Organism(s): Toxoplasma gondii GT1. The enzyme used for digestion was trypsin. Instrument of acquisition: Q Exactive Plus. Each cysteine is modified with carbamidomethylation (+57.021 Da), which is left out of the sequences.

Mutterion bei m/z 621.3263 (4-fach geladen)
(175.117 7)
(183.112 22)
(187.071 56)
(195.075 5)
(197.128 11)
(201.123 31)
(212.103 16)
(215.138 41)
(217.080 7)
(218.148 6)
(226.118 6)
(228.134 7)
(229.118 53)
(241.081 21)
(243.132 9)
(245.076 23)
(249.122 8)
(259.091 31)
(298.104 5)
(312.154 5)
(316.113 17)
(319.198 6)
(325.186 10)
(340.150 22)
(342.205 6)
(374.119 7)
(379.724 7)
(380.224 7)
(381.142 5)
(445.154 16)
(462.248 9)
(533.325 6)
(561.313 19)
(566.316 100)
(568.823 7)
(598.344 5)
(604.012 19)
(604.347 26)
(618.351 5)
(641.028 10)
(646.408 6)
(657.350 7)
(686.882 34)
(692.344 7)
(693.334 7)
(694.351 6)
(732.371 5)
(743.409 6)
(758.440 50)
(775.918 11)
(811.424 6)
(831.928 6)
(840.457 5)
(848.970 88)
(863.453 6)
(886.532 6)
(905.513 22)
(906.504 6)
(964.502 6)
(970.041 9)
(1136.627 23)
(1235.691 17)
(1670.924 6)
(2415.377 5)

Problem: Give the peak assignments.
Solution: 187.071 (b2), 197.128 (int(TI-H2O)), 201.123 (y2-NH3), 212.103 (int(PN)), 215.138 (int(TI)), 217.080 (int(DE-CO)), 218.148 (y2), 226.118 (int(PQ)), 228.134 (int(NL)), 229.118 (int(EV)), 241.081 (int(EE-H2O)), 243.132 (int(EL)), 245.076 (int(DE)), 259.091 (int(EE)), 298.104 (b3-H2O), 316.113 (b3), 319.198 (y3), 325.186 (int(LPN)), 374.119 (int(DEE)), 379.724 (y7(2+)), 445.154 (b4), 462.248 (int(PNLH)), 533.325 (y5), 561.313 (int(PNLHV)), 566.316 (y15(3+)), 568.823 (y10(2+)), 604.012 (y16(3+)), 604.347 (y16(3+) M+1), 618.351 (y11(2+)), 686.882 (y12(2+)), 758.440 (y7), 840.457 (y15-NH3(2+)), 848.970 (y15(2+)), 886.532 (y8), 905.513 (y16(2+)), 970.041 (y17(2+)), 1136.627 (y10), 1235.691 (y11)

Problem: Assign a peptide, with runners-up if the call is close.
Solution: {"ADEEVELPNLHVSYKPQTITAK": 0.99}

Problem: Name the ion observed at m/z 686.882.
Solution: The signal at m/z 686.882 is annotated y12(2+): the last 12 residues (HVSYKPQTITAK), charge 2+.